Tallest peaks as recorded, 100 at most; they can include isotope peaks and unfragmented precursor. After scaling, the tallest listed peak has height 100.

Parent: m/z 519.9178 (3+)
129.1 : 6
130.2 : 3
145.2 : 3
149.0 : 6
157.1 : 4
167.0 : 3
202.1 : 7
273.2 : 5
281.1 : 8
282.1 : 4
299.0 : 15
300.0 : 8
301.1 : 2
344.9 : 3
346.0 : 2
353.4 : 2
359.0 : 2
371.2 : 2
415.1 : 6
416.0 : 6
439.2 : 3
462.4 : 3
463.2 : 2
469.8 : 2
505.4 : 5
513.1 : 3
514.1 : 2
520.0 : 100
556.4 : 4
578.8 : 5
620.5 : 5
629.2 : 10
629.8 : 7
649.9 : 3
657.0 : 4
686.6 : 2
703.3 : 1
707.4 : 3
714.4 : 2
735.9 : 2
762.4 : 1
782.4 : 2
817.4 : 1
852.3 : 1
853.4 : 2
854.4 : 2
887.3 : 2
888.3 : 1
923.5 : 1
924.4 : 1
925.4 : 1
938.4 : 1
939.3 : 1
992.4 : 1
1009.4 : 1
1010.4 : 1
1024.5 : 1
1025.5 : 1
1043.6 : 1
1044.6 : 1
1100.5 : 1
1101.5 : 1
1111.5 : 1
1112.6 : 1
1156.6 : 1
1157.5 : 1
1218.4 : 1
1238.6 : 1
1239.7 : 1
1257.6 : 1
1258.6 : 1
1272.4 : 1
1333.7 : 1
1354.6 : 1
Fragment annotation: 129.1: y1-H2O, 145.2: b2, 202.1: b3, 371.2: y3, 469.8: y8++, 505.4: y9++, 578.8: y10++, 620.5: b7, 629.2: y11++, 707.4: y13++, 735.9: y14++, 938.4: y8, 939.3: y8 13C, 992.4: y9-NH3, 1009.4: y9, 1010.4: y9 13C, 1156.6: y10, 1157.5: y10 13C, 1257.6: y11, 1258.6: y11 13C
Call: SGGVTFAARPQDHSQ
Confidence: secure
Close rivals: none found
Mods: none; Chemical formula: C65H100N22O23; Calculated mass: 1556.7332 Da; Error: -1.0 ppm; Backbone bonds with an ion: 8 of 14; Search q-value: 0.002; Observed mass: 1556.732 Da; Specificity: one end was not made by the enzyme

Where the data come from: Protein digestion was performed with trypsin. The peptide ions were fragmented by HCD; the mass spectrometer was Orbitrap Fusion. Fragment m/z values are accurate only to about 0.5.